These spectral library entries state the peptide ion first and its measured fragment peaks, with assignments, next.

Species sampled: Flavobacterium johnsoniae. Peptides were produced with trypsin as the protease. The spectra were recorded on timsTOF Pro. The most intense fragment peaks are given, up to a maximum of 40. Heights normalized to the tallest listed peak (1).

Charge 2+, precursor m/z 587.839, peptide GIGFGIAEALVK
228.13(0.05) (b3) / 272.13(0.08) (int(AEA)) / 329.20(0.06) / 347.21(0.10) / 385.20(0.14) / 401.21(0.04) / 415.27(0.07) / 430.31(0.05) (y4)
440.20(0.05) / 443.24(0.06) / 474.29(0.08) (y9(2+)) / 484.27(0.05) / 494.27(0.08) (y10-NH3(2+)) / 517.30(0.04) / 531.30(0.04) / 538.27(0.07)
541.30(0.07) / 559.34(0.10) (y5) / 575.29(0.05) / 579.34(0.08) (precursor-NH3(2+)) / 626.28(0.05) / 630.39(0.28) (y6) / 637.29(0.07) / 651.35(0.11)
722.40(0.08) / 743.47(0.32) (y7) / 785.40(0.06) / 800.49(1.00) (y8) / 803.49(0.08) / 836.44(0.05) / 837.43(0.12) / 947.56(0.12) (y9)
950.51(0.07) / 1004.57(0.74) (y10) / 1010.55(0.05) (b11-H2O) / 1014.56(0.04) / 1036.55(0.08) / 1077.51(0.13) / 1156.67(0.31) / 1601.97(0.11)
Conf.: fairly high, 90%